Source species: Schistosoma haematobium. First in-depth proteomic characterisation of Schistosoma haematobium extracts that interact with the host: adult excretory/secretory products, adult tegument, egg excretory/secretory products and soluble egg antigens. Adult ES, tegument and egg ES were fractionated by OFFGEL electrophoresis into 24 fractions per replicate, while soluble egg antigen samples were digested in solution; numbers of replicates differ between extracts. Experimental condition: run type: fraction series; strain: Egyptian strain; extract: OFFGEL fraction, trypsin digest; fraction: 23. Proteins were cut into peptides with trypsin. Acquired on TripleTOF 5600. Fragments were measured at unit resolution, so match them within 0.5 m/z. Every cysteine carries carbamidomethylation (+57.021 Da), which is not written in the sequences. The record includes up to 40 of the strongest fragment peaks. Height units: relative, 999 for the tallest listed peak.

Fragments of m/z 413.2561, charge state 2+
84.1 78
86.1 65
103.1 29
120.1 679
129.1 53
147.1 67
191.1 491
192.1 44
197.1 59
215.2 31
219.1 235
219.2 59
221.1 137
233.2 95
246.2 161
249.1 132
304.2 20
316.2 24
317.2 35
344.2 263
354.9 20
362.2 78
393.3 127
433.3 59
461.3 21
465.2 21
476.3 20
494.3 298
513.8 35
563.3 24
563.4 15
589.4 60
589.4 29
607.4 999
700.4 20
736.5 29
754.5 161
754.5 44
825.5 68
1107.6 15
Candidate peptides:
#1 AFLTFVK (0.99)
Formula: C42H64N8O9 | Theoretical neutral mass: 824.4796 Da | Precursor mass error: +21.8 ppm | Matched intensity: 72% | Taxon: Schistosoma haematobium | Stretches of unproven order: none
Ion assignments: immonium L/I 86.1 | immonium F 120.1 | y1-H2O 129.1 | y1 147.1 | a2 191.1 | b2 219.1 | y2 246.2 | a3 304.2 | y3 393.3 | b4 433.3 | y4-H2O 476.3 | y4 494.3 | b5-NH3 563.3 | y5-H2O 589.4 | y5 607.4 | y6-H2O 736.5 | y6 754.5